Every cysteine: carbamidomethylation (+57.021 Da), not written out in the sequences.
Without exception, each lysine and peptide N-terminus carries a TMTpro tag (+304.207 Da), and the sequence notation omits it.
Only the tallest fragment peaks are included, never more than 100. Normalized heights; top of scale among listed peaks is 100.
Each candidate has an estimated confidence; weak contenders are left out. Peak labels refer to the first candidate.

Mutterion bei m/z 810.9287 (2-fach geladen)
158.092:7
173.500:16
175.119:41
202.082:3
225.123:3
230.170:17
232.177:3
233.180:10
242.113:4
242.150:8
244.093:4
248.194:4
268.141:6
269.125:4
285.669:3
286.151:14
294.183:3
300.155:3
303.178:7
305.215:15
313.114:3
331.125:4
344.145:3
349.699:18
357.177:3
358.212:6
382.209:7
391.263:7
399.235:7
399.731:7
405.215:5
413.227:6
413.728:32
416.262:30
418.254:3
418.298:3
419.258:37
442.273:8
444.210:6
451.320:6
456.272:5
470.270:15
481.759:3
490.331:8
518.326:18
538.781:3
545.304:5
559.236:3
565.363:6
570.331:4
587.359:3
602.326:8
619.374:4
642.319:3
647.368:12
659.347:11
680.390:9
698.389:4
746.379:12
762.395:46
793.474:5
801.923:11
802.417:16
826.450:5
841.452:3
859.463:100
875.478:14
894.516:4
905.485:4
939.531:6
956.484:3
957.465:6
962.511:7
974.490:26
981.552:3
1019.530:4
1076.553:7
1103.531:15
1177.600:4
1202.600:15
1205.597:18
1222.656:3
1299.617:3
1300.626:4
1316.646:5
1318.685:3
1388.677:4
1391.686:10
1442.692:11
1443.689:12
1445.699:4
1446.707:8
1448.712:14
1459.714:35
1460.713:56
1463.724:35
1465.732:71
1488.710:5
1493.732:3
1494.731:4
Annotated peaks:
* 175.119 = y1+
* 303.178 = y2+
* 416.262 = y3+
* 545.304 = y4+
* 602.326 = y5+
* 659.347 = y6+
* 746.379 = y7+
* 859.463 = y8+
* 974.490 = y9+
* 1103.531 = y10+
* 1202.600 = y11+
* 419.258 = b1+
* 518.326 = b2+
* 647.368 = b3+
* 762.395 = b4+
* 875.478 = b5+
* 962.511 = b6+
* 1019.530 = b7+
* 1076.553 = b8+
* 1205.597 = b9+
* 1318.685 = b10+
* 158.092 = y1-NH3+
* 286.151 = y2-NH3+
* 399.235 = y3-NH3+
* 642.319 = y6-NH3+
* 841.452 = y8-H2O+
* 956.484 = y9-H2O+
* 957.465 = y9-NH3+
* 391.263 = a1+
* 490.331 = a2+
* 619.374 = a3+
* 1177.600 = a9+
* 801.923 = precursor-H2O++
* 802.417 = precursor-NH3++
* 202.082 = int(SGG)
* 242.150 = int(LQ)
* 244.093 = int(GGE)
* 300.155 = int(GEL)
* 331.125 = int(SGGE)
* 344.145 = int(VED)
* 357.177 = int(GGEL)
* 305.215 = cleaved tag
Proposed peptide: NVEDLSGGELQR
Conf.: very strong
Also possible: none
Chemical formula: C61[13C]7H114N18[15N]2O25 | Monoisotopic mass: 1619.8440 Da | Cleavages seen: 11 of 11 | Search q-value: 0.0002 | Protein match: ATP-binding cassette sub-family E member 1 (Abce1, A6IYH8) | Position in protein: 213-224 | Organism: Rattus norvegicus | Residues whose order the peaks leave open: none
Probable co-eluting peptide: HQQQLLASPGSSTIDNK (3+), giving y1+ 451.320, y2+ 565.363, b2+ 570.331, y3+ 680.390, b3+ 698.389, y4+ 793.474, b4+ 826.450, y5+ 894.516, b5+ 939.531, y6+ 981.552, y9+ 1222.656

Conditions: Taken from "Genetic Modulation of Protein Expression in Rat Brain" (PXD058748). Sample species: Rattus norvegicus. Experimental condition: material: whole brain. Proteins were subjected to digestion with trypsin. Precursors were fragmented using HCD; instrument: Orbitrap Fusion.